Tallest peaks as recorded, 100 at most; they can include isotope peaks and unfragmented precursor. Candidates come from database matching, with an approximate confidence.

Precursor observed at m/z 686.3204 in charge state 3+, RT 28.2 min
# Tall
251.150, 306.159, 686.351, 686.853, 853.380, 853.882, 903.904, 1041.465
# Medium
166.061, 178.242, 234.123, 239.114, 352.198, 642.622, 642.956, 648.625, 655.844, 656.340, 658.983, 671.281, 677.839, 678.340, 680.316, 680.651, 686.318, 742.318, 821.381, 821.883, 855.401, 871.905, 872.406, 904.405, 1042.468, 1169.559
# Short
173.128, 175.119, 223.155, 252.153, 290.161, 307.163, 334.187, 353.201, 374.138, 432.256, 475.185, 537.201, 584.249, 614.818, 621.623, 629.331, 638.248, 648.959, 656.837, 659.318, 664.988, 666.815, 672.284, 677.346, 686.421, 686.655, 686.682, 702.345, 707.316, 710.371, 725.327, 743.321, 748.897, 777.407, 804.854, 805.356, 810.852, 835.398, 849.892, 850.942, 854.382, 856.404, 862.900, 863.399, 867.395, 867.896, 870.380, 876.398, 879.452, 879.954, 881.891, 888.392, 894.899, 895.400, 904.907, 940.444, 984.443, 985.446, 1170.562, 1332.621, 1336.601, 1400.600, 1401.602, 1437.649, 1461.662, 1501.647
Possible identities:
- IHTPM(ox)EYKGELASYDMR | 99%
Chemical formula: C89H137N23O29S2
Matched intensity: 66%
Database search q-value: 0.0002
Protein match: Isocitrate dehydrogenase [NAD] subunit beta, mitochondrial (IDH3B, O43837)
Species: Homo sapiens
Assigned peaks: 175.119 = y(1), 223.155 = a(2), 239.114 = HT internal, 251.150 = b(2), 252.153 = b(2) M+1, 306.159 = y(2), 307.163 = y(2) M+1, 334.187 = b(3)-H2O, 352.198 = b(3), 353.201 = b(3) M+1, 374.138 = PM(ox)E internal, 475.185 = TPM(ox)E internal, 537.201 = PM(ox)EY internal, 584.249 = y(4), 648.625 = y(16)+++, 648.959 = y(16)+++ M+1, 664.988 = precursor-CH4SO+++, 666.815 = y(11)++, 671.281 = y(5), 672.284 = y(5) M+1, 680.316 = precursor-H2O+++, 680.651 = precursor-H2O+++ M+1, 686.318 = precursor+++, 686.655 = precursor+++ M+1, 707.316 = b(6)-H2O, 725.327 = b(6), 742.318 = y(6), 743.321 = y(6) M+1, 804.854 = y(13)++, 805.356 = y(13)++ M+1, 821.381 = y(14)-CH4SO++, 821.883 = y(14)-CH4SO++ M+1, 853.380 = y(14)++, 853.882 = y(14)++ M+1, 854.382 = y(14)++ M+2, 855.401 = y(7), 856.404 = y(7) M+1, 867.395 = b(15)-H2O++, 867.896 = b(15)-H2O++ M+1, 870.380 = b(7)-H2O, 871.905 = y(15)-CH4SO++, 872.406 = y(15)-CH4SO++ M+1, 876.398 = b(15)++, 888.392 = b(7), 894.899 = y(15)-H2O++, 895.400 = y(15)-H2O++ M+1, 903.904 = y(15)++, 904.405 = y(15)++ M+1, 904.907 = y(15)++ M+2, 984.443 = y(8), 985.446 = y(8) M+1, 1041.465 = y(9), 1042.468 = y(9) M+1, 1169.559 = y(10), 1170.562 = y(10) M+1, 1332.621 = y(11), 1461.662 = y(12)

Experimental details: Organism(s): Homo sapiens. Sample conditions: material: post mortem brain cortex. For digestion, trypsin was used. Fragmentation was carried out by HCD, with Orbitrap Fusion Lumos as the instrument.